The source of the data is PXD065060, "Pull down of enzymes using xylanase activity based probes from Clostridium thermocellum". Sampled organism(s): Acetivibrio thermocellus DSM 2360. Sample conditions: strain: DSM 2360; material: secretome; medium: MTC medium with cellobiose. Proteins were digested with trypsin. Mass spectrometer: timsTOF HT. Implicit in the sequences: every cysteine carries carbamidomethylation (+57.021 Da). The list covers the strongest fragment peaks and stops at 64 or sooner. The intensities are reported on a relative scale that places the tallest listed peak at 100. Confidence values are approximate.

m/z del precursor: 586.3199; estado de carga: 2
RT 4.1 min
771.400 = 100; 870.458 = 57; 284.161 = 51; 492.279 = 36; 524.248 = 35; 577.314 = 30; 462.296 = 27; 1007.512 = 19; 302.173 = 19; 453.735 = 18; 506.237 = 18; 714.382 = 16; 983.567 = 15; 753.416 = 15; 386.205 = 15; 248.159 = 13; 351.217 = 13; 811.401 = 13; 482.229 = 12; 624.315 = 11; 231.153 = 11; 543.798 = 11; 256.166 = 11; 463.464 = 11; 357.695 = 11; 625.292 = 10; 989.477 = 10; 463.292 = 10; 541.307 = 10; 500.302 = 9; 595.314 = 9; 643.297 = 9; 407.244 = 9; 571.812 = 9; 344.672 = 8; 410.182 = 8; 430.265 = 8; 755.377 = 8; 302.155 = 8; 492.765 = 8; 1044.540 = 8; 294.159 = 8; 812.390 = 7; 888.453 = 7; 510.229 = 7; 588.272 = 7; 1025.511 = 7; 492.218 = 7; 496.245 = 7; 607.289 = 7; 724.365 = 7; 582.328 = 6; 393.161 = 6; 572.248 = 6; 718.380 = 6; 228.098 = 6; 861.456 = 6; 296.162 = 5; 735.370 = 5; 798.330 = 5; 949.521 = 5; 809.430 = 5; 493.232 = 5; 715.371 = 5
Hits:
1. STLVGHDTLTK: 75%
Annotated peaks: 248.159: y2 | 284.161: b3-H2O | 294.159: internal VGH | 302.173: b3 | 357.695: y6++ | 386.205: y7++ | 407.244: internal LVGH | 453.735: b9-H2O++ | 462.296: y4 | 492.279: y9++ | 577.314: y5 | 595.314: b6 | 714.382: y6 | 771.400: y7 | 811.401: b8 | 870.458: y8 | 983.567: y9 | 1007.512: b10-H2O | 1025.511: b10